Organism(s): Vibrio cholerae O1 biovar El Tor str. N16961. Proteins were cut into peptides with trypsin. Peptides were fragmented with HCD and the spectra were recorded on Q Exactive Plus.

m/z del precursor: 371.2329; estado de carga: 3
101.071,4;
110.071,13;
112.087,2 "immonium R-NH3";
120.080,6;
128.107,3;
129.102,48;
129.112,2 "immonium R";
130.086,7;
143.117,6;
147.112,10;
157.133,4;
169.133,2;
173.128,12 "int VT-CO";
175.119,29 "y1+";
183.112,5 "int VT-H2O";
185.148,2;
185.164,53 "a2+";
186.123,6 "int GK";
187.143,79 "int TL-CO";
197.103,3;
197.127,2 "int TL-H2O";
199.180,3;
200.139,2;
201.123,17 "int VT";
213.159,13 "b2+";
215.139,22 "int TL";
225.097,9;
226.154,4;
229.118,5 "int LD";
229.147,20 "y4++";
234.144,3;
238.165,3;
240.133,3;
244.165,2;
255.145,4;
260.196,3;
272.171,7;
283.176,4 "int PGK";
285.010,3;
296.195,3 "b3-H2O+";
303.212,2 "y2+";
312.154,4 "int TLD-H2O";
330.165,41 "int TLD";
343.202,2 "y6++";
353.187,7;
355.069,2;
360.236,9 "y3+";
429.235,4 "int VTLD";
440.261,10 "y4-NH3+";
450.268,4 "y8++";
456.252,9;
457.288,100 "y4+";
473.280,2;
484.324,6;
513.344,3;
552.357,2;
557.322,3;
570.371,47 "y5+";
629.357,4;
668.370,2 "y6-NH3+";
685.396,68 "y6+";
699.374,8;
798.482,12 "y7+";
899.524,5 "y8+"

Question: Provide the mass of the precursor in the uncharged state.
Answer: The neutral mass is 1110.677 Da, from (m/z − 1.00728) × 3.

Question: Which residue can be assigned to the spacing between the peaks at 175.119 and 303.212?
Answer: Here the gap is 128.093, a match for lysine (K) with its residue mass of 128.095.

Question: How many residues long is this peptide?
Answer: 10 residues.

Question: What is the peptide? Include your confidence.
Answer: IVTLDIPGKR (prob. 99%)

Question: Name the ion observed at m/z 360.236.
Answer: The ion at m/z 360.236 is y3+, corresponding to the last 3 residues (GKR), charge 1+.

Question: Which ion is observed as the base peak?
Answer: Peak m/z 457.288 -> y4+: the last 4 residues (PGKR), charge 1+.

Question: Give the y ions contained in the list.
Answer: y1, y2, y3, y4, y5, y6, y7 and y8.